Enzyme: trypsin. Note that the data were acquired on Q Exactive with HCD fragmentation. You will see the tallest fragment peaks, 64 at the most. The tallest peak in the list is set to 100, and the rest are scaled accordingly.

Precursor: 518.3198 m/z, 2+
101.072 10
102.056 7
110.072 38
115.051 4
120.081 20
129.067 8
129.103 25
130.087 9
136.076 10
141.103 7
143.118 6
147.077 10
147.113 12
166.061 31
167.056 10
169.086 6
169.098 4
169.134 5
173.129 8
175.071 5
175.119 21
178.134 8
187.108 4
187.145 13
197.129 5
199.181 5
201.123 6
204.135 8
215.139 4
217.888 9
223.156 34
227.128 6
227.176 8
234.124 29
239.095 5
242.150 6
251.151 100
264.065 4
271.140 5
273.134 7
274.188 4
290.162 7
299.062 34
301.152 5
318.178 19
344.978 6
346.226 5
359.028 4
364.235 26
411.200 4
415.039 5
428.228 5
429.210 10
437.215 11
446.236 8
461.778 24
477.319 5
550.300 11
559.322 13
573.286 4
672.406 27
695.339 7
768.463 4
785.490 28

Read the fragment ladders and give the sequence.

For the precursor at m/z 518.3198 in charge state 2+, the neutral mass is 1034.625 Da.

Here is the y series, read from the C-terminus and starting from water plus a proton (19.018):
y1 147.113: +128.095 = K
y2 204.135: +57.022 = G
y3 318.178: +114.043 = N
y4 446.236: +128.058 = Q
y5 559.322: +113.086 = L/I
y6 672.406: +113.084 = L/I
y7 785.490: +113.084 = L/I
Mass difference, last y ion to MH+: 250.14 = perhaps H + L/I (order unknown)

b-ion series, N-terminus onward, starting at 1.007 (a proton):
b2 251.151: +250.144 = perhaps H + L/I (order unknown)
b3 364.235: +113.084 = L/I
b4 477.319: +113.084 = L/I

Result: {250.144}LLLQNGK, incomplete where a mass is shown. Any L could be I.

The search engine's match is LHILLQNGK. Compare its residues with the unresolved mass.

Gap 250.144 -> LH (250.143)
Peptide mass: 1034.624 Da (calculated).

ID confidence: 99%
Peaks accounted for:
147.11  y1
204.14  y2
318.18  y3
446.24  y4
559.32  y5
672.41  y6
785.49  y7
461.78  y8^2
251.15  b2
364.24  b3
477.32  b4
129.10  y1-H2O
130.09  y1-NH3
187.11  y2-NH3
301.15  y3-NH3
428.23  y4-H2O
429.21  y4-NH3
768.46  y7-NH3
346.23  b3-H2O
223.16  a2
199.18  IL-CO internal
227.18  IL internal
242.15  LQ internal
101.07  Q immonium
110.07  H immonium